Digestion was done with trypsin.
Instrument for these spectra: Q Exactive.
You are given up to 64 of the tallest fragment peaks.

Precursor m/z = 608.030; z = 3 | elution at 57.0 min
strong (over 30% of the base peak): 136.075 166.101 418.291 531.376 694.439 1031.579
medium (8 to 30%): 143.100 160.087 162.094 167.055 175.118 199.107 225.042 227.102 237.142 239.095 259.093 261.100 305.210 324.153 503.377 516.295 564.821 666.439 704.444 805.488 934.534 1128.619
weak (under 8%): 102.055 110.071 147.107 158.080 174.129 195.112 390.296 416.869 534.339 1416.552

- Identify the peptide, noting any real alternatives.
  (itraq8)-LLYPPETGLFLVR, probability 0.99

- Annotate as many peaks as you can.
  102.055	imm. E
136.075	imm. Y
175.118	y1
195.112	internal-PP
199.107	internal-PE-CO
227.102	internal-PE
305.210	intact tag
324.153	internal-PPE
390.296	a1
418.291	b1
503.377	a2
516.295	y9^2+
531.376	b2
534.339	y4
564.821	y10^2+
666.439	a3
694.439	b3
704.444	y6
805.488	y7
934.534	y8
1031.579	y9
1128.619	y10

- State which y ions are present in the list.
  y1, y4, y6, y7, y8, y9 and y10.

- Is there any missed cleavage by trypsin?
  No, none.

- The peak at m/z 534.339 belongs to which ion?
  The peak at m/z 534.339 is y4: the last 4 residues (FLVR), charge 1+.